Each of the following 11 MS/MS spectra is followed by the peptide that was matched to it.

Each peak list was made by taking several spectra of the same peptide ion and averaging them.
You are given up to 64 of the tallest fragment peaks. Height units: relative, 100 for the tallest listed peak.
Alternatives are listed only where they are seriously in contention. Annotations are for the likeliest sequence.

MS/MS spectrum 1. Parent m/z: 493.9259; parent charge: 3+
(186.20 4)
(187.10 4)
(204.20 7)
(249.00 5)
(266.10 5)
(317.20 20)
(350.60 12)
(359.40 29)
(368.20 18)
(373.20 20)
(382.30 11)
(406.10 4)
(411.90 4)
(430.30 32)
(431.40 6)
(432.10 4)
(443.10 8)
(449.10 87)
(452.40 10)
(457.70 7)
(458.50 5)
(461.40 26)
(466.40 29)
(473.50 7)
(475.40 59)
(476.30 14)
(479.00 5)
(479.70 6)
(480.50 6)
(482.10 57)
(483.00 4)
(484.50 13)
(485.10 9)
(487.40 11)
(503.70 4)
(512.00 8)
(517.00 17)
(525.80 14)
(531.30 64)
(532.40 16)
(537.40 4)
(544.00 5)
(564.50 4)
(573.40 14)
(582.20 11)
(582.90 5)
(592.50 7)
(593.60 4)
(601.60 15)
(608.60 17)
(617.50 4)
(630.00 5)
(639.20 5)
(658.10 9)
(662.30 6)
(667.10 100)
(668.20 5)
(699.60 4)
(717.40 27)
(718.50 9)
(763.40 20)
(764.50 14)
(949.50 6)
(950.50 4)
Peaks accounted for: y2-H2O (186.20); y2-NH3 (187.10); y2 (204.20); y3 (317.20); y6++ (359.40); b6-H2O++ (373.20); b6++ (382.30); y4 (430.30); y4 iso1 (431.40); b7-H2O++ (466.40); b7++ (475.40); b8++ (525.80); y5 (531.30); y5 iso1 (532.40); b9-H2O++ (573.40); b9++ (582.20); y10++ (617.50); b5 (662.30); y11++ (667.10); y6 (717.40); y6 iso1 (718.50); b6 (763.40); b7 (949.50); b7 iso1 (950.50)
Peptide: FVHDYTWTLIGK (confidence 0.99)
Theoretical neutral mass: 1478.7558 Da | Protein's organism: Schizosaccharomyces pombe

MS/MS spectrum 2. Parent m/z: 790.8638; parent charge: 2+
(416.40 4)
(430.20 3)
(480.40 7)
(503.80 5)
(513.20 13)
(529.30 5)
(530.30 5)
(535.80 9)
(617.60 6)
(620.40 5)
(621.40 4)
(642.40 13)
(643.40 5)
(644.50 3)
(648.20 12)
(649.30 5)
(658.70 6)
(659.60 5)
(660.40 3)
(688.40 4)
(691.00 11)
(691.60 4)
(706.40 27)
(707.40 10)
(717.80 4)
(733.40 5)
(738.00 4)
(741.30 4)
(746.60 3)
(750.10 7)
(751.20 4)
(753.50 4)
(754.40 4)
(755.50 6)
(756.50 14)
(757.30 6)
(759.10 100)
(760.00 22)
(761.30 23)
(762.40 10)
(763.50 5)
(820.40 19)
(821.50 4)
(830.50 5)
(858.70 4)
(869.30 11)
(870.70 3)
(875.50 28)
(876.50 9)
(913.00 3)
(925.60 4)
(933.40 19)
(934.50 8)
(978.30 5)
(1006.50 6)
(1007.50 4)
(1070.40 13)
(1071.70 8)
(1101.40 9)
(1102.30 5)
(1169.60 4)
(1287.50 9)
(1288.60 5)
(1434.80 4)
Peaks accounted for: y8++ (535.80); b5 (648.20); b5 iso1 (649.30); y5-H2O (688.40); y10++ (691.00); y5 (706.40); y5 iso1 (707.40); b6 (761.30); b6 iso1 (762.40); y6 (820.40); y6 iso1 (821.50); b7 (875.50); b7 iso1 (876.50); y7 (933.40); y7 iso1 (934.50); y8 (1070.40); b9 (1101.40); b9 iso1 (1102.30); b10 (1287.50); b10 iso1 (1288.60)
Peptide: AEFYHLNPEWM[+15.9949]K (confidence 0.99)
Theoretical neutral mass: 1579.7130 Da | Protein's organism: Schizosaccharomyces pombe

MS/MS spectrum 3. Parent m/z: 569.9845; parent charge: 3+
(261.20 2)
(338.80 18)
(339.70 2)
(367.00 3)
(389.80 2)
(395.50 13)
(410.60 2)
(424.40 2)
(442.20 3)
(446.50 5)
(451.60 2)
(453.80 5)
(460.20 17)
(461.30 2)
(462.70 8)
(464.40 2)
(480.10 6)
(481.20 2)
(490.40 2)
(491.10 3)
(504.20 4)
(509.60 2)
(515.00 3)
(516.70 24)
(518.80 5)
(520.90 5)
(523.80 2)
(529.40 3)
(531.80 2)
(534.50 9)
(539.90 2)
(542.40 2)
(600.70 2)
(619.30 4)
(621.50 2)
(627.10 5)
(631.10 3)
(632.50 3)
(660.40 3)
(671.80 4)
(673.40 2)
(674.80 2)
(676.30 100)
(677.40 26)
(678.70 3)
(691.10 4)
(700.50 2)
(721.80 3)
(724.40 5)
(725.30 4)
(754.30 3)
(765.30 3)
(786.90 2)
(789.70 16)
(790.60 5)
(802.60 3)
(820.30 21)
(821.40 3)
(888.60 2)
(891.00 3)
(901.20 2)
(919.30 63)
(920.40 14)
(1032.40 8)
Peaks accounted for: b2 (261.20); y6++ (338.80); y3 (367.00); y7++ (395.50); b8++ (460.20); y4 (480.10); y4 iso1 (481.20); b4 (491.10); b9++ (516.70); y12++ (674.80); y6 (676.30); y6 iso1 (677.40); y13++ (724.40); b7 (820.30); b7 iso1 (821.40); b8 (919.30); b8 iso1 (920.40); b9 (1032.40)
Peptide: IFVMAEEVLPVLGYK (confidence 0.99)
Theoretical neutral mass: 1706.9317 Da | Protein's organism: Schizosaccharomyces pombe

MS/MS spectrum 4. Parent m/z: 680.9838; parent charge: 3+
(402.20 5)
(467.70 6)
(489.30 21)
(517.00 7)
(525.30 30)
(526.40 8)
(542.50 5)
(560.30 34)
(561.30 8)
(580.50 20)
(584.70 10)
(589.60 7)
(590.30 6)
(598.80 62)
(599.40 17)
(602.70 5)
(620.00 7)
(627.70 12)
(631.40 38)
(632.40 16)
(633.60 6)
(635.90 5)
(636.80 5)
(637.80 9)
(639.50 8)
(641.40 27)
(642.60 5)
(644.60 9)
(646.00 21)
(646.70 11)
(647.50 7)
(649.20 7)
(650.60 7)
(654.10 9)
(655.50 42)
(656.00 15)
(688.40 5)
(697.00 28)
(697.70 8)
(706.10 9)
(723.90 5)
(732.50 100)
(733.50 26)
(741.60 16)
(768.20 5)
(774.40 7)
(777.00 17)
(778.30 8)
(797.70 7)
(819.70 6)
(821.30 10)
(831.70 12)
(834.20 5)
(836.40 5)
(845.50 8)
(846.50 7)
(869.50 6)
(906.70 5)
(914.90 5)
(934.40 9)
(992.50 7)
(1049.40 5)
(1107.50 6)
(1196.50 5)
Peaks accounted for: y3 (402.20); b8++ (467.70); y4 (489.30); b9++ (525.30); y5 (560.30); y5 iso1 (561.30); b10++ (598.80); y6 (631.40); y6 iso1 (632.40); b11++ (655.50); b12-H2O++ (697.00); b12++ (706.10); y7 (732.50); y7 iso1 (733.50); b13++ (741.60); b14++ (777.00); b7 (821.30); y8 (845.50); b8 (934.40); y9 (992.50); b9 (1049.40); b10 (1196.50)
Peptide: DDDSNHHIDFITAASNLR (confidence 0.99)
Theoretical neutral mass: 2039.9297 Da | Protein's organism: Schizosaccharomyces pombe

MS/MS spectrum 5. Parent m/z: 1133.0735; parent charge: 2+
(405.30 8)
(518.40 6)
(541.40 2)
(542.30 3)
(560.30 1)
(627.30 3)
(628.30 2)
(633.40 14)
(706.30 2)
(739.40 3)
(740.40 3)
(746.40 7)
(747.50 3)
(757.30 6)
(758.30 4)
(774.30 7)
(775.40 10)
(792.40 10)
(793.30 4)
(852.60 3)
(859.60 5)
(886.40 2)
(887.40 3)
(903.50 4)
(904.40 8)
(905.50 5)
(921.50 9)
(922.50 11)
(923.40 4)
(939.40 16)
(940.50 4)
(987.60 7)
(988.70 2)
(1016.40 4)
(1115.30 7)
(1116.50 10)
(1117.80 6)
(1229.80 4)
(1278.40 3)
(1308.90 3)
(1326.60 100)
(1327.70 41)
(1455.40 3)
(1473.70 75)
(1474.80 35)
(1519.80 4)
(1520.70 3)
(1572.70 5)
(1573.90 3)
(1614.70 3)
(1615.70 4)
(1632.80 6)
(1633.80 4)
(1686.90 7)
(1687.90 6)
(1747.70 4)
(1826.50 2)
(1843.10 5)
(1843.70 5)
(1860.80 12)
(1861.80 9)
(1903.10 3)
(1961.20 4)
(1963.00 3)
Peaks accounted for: y3 (405.30); y4 (518.40); y5 (633.40); y6 (746.40); y6 iso1 (747.50); b7-H2O (774.30); b7-NH3 (775.40); b7 (792.40); b7 iso1 (793.30); y7 (859.60); b8-H2O (921.50); b8-NH3 (922.50); b8-NH3 iso1 (923.40); b8 (939.40); b8 iso1 (940.50); y8 (987.60); y8 iso1 (988.70); y9 (1116.50); y10 (1229.80); b11 (1278.40); y11 (1326.60); y11 iso1 (1327.70); y12 (1473.70); y12 iso1 (1474.80); b13 (1519.80); b13 iso1 (1520.70); b14-H2O (1614.70); b14-NH3 (1615.70); b14 (1632.80); b14 iso1 (1633.80); y14 (1686.90); y14 iso1 (1687.90); b15 (1747.70); b16-H2O (1843.10); b16 (1860.80); b16 iso1 (1861.80); y16 (1903.10)
Peptide: FSQSENVFPIEQIIDITER (confidence 0.99)
Theoretical neutral mass: 2264.1325 Da | Protein's organism: Schizosaccharomyces pombe

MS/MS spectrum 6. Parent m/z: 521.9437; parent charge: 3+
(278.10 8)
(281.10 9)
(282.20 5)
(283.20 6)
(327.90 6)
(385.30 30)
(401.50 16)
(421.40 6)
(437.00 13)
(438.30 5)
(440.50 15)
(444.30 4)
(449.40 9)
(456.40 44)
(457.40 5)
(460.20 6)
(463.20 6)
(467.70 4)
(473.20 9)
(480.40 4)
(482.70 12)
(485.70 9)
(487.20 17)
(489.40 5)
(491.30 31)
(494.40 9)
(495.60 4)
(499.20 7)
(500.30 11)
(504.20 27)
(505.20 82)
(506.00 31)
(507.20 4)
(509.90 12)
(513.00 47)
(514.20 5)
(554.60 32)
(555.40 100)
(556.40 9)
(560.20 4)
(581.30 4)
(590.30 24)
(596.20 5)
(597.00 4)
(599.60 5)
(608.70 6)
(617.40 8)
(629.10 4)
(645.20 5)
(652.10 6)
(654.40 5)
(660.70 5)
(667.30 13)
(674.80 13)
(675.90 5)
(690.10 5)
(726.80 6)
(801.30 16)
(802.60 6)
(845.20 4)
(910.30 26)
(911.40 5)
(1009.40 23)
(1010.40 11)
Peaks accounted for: y3 (385.30); y4-H2O (438.30); y8++ (449.40); y4 (456.40); y4 iso1 (457.40); b9++ (505.20); b10++ (554.60); y5 (555.40); y5 iso1 (556.40); b11++ (590.30); b5 (596.20); y6 (654.40); b6 (667.30); b8 (910.30); b8 iso1 (911.40); b9 (1009.40); b9 iso1 (1010.40)
Peptide: FGDYLADQVVAPIR (confidence 0.99)
Theoretical neutral mass: 1562.8093 Da | Protein's organism: Schizosaccharomyces pombe

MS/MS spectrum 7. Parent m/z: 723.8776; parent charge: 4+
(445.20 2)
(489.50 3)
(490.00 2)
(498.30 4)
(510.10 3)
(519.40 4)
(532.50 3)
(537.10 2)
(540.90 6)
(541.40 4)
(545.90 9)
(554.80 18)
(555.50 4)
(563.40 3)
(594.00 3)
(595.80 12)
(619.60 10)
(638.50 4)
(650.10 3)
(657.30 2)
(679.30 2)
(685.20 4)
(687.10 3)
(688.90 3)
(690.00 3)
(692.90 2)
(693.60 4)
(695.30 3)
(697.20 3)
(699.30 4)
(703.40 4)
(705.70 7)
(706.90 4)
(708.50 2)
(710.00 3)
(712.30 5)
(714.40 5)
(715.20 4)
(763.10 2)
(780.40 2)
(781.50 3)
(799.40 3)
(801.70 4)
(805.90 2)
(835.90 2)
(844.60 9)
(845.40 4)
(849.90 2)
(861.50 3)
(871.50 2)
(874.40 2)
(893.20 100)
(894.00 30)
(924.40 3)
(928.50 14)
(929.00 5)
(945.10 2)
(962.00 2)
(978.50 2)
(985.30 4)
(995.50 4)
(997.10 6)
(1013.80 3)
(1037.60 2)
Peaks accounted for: b11++ (554.80); y17+++ (595.80); y18+++ (619.60); b7 (780.40); y7 (799.40); y16++ or b17-H2O++ (844.60); y17++ (893.20); b9 (924.40); y18++ (928.50); b10 (1037.60)
Peptide: EHLSSLISGLAPSDLNAMSLGLSHSLSR (confidence 0.90)
Theoretical neutral mass: 2891.4811 Da | Protein's organism: Schizosaccharomyces pombe

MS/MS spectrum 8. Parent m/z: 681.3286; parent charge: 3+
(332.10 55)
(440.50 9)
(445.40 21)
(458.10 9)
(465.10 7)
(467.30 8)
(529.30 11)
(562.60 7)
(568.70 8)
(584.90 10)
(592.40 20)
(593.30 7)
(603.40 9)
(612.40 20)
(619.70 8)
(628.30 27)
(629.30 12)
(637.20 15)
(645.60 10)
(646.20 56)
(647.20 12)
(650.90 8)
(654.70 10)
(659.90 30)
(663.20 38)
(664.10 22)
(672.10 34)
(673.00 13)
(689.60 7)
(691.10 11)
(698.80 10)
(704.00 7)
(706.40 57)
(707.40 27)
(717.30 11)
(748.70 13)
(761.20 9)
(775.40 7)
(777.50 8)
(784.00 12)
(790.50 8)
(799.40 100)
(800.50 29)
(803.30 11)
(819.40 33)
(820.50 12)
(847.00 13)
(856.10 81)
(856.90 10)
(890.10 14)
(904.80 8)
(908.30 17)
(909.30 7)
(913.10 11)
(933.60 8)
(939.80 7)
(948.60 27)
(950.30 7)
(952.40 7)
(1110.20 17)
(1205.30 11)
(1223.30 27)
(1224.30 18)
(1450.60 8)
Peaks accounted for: y3 (332.10); y4 (445.40); b5-H2O (458.10); y5 (592.40); y5 iso1 (593.30); b12-H2O++ (603.40); b12++ (612.40); b7-H2O (628.30); b7-H2O iso1 (629.30); b7 (646.20); b7 iso1 (647.20); b13-H2O++ (659.90); y12++ (698.80); y6 (706.40); y6 iso1 (707.40); y13++ (748.70); b8 (761.20); y14++ (784.00); b15-H2O++ (790.50); b15++ (799.40); y7 (819.40); y7 iso1 (820.50); b16-H2O++ (847.00); b16++ (856.10); b9 (908.30); b9 iso1 (909.30); b17++ (913.10); b11 (1110.20); b12 (1223.30); b12 iso1 (1224.30); b14 (1450.60)
Peptide: EGSSDAVDFSDLINFLNAK (confidence 0.99)
Theoretical neutral mass: 2040.9640 Da | Protein's organism: Schizosaccharomyces pombe

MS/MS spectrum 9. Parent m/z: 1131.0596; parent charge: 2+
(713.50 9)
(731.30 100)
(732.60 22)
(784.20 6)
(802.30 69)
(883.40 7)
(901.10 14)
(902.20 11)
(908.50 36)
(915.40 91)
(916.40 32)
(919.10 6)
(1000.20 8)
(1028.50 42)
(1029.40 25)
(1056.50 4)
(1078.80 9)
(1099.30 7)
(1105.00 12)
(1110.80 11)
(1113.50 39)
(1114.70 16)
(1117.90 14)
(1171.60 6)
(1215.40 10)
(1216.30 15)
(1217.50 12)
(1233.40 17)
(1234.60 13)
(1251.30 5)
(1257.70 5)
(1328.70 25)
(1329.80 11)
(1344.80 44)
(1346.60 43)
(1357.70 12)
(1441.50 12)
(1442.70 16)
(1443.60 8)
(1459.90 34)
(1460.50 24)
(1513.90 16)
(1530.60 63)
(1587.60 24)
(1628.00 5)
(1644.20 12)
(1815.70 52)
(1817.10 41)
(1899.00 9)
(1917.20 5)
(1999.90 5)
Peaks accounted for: y8 (731.30); y9-H2O (784.20); y9 (802.30); b8-NH3 (901.10); y18++ (908.50); y10 (915.40); y10 iso1 (916.40); y11 (1028.50); y11 iso1 (1029.40); b11-H2O (1215.40); b11-NH3 (1216.30); b11-NH3 iso1 (1217.50); b11 (1233.40); b11 iso1 (1234.60); b12-H2O (1328.70); b12-H2O iso1 (1329.80); b12 (1346.60); b13-H2O (1441.50); b13-NH3 (1442.70); b13-NH3 iso1 (1443.60); b14 (1530.60); b15 (1587.60); y18 (1815.70); b19-H2O (1899.00); b20-H2O (1999.90)
Peptide: ANMEPFDISEVILAGGASNTPK (confidence 0.90)
Theoretical neutral mass: 2260.1045 Da | Protein's organism: Schizosaccharomyces pombe

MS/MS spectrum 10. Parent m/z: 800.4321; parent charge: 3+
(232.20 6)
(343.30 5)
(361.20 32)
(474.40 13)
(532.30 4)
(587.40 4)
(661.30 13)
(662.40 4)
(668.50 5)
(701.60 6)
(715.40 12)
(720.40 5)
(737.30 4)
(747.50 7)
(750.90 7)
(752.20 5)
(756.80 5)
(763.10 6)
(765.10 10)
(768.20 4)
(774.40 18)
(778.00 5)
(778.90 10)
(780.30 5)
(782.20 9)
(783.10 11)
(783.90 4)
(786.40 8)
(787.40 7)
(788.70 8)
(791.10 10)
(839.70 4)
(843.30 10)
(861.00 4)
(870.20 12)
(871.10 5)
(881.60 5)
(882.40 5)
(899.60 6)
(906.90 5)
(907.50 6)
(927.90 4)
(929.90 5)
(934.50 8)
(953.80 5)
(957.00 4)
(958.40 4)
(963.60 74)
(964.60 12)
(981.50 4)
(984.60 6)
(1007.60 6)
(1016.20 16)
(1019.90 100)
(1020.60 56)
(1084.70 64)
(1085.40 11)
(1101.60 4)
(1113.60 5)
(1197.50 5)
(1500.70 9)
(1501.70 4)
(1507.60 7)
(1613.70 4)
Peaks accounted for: y2 (232.20); y3 (361.20); y4 (474.40); b5 (532.30); y5 (587.40); b6 (661.30); b6 iso1 (662.40); y6 (715.40); b14++ (750.90); y7 (786.40); b16++ (843.30); y16-H2O++ (861.00); y16++ (870.20); y8 (899.60); b17++ (906.90); y17++ (934.50); b18++ (963.60); y9-NH3 (981.50); y18++ (1016.20); b19++ (1019.90); b20++ (1084.70); b14 (1500.70); b14 iso1 (1501.70); b15 (1613.70)
Peptide: ALAIYEPTDIQEGVIAQILEGR (confidence 0.90)
Theoretical neutral mass: 2398.2744 Da | Protein's organism: Schizosaccharomyces pombe

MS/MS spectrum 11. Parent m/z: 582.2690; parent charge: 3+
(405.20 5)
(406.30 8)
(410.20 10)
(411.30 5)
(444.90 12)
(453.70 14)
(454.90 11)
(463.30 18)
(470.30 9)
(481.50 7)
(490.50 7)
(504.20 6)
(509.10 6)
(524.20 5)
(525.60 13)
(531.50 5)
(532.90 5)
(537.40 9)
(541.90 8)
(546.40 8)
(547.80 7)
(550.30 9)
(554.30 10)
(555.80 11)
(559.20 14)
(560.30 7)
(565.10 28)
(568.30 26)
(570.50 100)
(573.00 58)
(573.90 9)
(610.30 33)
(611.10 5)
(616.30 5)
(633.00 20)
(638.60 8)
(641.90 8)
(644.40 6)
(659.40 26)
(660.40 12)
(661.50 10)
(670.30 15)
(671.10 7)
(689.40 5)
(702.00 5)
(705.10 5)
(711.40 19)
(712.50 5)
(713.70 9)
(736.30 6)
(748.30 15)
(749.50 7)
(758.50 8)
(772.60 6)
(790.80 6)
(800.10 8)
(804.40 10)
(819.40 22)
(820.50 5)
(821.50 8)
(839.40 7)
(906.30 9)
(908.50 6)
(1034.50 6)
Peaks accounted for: y4 (406.30); b7++ (410.20); b8-H2O++ (444.90); b8++ (453.70); y5 (463.30); b4 (470.30); b10-H2O++ (559.20); b10++ (568.30); y6 (610.30); b5-NH3 (616.30); b11++ (641.90); b12++ (670.30); y7 (711.40); y7 iso1 (712.50); b13++ (713.70); b6 (748.30); y15++ (804.40); b7 (819.40); b7 iso1 (820.50); y8 (839.40); b8 (906.30); b9 (1034.50)
Peptide: HNAFYDASQTFGSTAK (confidence 0.99)
Theoretical neutral mass: 1743.7853 Da | Protein's organism: Schizosaccharomyces pombe

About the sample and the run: The sample analysed here came from Schizosaccharomyces pombe. MS/MS fragmentation: CID. Fragments were measured at unit resolution, so match them within 0.5 m/z.